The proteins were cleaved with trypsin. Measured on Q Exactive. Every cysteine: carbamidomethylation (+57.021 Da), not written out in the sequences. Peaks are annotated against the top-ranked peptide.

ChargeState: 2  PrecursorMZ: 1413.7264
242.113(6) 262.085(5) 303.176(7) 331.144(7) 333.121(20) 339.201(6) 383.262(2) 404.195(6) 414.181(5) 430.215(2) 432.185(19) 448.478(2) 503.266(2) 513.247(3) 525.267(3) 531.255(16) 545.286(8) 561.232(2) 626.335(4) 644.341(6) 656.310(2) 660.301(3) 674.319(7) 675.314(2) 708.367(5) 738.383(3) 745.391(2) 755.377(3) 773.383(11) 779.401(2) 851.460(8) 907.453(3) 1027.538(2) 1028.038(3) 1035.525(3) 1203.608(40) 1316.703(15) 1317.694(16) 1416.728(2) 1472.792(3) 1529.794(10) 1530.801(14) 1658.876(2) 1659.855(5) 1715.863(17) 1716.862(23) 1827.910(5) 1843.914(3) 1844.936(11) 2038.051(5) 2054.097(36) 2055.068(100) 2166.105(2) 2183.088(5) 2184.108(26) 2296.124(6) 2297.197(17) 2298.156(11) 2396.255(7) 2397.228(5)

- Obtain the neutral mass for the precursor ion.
  2825.438 Da. Working: subtract the proton mass 1.00728 from the m/z, then multiply by 2.

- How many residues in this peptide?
  The peptide is 27 residues long.

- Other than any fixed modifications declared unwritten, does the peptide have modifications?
  Modifications to report: none.

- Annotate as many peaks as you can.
  262.085 is b2; 303.176 is y3; 331.144 is int(CAV); 333.121 is b3; 339.201 is int(PIQ); 383.262 is int(AVVL); 404.195 is a4; 414.181 is b4-H2O; 432.185 is b4; 503.266 is a5; 513.247 is b5-H2O; 525.267 is int(PIQGE); 531.255 is b5; 626.335 is b6-H2O; 644.341 is b6; 708.367 is y6; 745.391 is a7; 755.377 is b7-H2O; 773.383 is b7; 779.401 is y7; 907.453 is y8; 1027.538 is y20++; 1028.038 is y20++ M+1; 1035.525 is y9; 1203.608 is y11; 1316.703 is y12; 1472.792 is y14; 1529.794 is y15; 1530.801 is y15 M+1; 1658.876 is y16; 1715.863 is y17; 1716.862 is y17 M+1; 1843.914 is y18; 2054.097 is y20; 2166.105 is y21-NH3; 2183.088 is y21

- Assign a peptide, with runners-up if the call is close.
  TCAVVLEPIQGEGGVLPAQQAYLEGAR
Match probability: 99%